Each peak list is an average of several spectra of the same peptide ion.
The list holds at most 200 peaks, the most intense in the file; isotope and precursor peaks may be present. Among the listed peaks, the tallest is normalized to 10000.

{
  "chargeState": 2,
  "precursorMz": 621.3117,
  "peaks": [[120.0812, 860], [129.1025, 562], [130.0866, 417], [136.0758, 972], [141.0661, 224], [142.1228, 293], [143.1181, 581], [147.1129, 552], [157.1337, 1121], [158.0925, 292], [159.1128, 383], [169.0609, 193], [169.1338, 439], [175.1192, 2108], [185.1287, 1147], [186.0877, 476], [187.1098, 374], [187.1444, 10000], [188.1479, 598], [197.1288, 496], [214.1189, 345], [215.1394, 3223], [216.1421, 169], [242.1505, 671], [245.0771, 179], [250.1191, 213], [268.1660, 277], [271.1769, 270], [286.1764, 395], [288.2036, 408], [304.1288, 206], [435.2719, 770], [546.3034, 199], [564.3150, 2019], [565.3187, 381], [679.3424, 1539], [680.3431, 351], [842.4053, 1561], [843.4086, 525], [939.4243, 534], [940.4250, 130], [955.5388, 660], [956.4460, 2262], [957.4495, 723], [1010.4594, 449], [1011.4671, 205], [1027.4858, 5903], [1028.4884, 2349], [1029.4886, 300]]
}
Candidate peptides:
1. TLANYDEFIR: high
Calculated mass: 1240.6088 Da | Residues whose order the peaks leave open: T1-L2
Ion assignments: 175.1192: y1; 288.2036: y2; 435.2719: y3; 564.3150: y4; 679.3424: y5; 842.4053: y6; 956.4460: y7; 1027.4858: y8; 215.1394: b2; 286.1764: b3; 158.0925: y1-NH3; 271.1769: y2-NH3; 546.3034: y4-H2O; 939.4243: y7-NH3; 1010.4594: y8-NH3; 197.1288: b2-H2O; 268.1660: b3-H2O; 187.1444: a2; 157.1337: LA-CO internal; 185.1287: LA internal; 186.0877: AN internal; 245.0771: DE internal; 120.0812: imm. F; 136.0758: imm. Y; 188.1479: a2 13C; 216.1421: b2 13C; 565.3187: y4 13C; 680.3431: y5 13C; 843.4086: y6 13C; 940.4250: y7-NH3 13C; 957.4495: y7 13C; 1011.4671: y8-NH3 13C; 1028.4884: y8 13C; 1029.4886: y8 13C2

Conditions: The sample under study is from Escherichia coli. Note that fragmentation was by HCD.